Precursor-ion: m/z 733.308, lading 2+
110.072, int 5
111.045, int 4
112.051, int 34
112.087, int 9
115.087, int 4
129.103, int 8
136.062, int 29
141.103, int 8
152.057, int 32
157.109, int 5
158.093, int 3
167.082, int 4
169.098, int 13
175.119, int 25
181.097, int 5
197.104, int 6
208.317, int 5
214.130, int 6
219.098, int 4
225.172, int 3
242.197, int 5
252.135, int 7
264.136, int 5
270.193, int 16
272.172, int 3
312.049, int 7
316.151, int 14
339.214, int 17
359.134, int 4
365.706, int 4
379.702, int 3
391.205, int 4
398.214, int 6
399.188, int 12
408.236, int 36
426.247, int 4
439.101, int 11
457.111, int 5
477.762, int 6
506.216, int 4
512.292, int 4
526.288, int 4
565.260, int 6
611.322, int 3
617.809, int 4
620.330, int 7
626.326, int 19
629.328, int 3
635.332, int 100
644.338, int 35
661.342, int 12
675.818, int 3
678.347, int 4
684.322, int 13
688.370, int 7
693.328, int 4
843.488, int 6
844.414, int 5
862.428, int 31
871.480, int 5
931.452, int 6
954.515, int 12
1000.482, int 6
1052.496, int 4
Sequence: RLS(ph)S(ph)PSLSSSER [fairly confident]; alternatively RLS(ph)SPS(ph)LSSSER [doubtful]
Modifications: phosphorylation on S3 and phosphorylation on S4 | Organism: Neurospora crassa | Order not shown by the fragments: R1-L2, P5-S6, S8-E11
Peak labels, assuming the first:
ion	m/z
imm R-NH3	112.087
y1-H2O	157.109
y1-NH3	158.093
y1	175.119
a2	242.197
b2	270.193
b3-H3PO4	339.214
b4-H3PO4	506.216
y5	565.260
y6	678.347
p-H3PO4^2	684.322
y8-H2O	844.414
y8	862.428
y9-H3PO4	931.452

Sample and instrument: Taxonomy: Neurospora crassa. Experimental condition: strain: FGSC 2489; genotype: wild type; medium: Vogel's salts, pre-grown on 2% sucrose; treatment: D-galacturonic acid + L-rhamnose; dose: 1 mM each; time: 2 minute; extract: IMAC phosphopeptide enrichment. Cleavage enzyme: trypsin. Run on Q Exactive.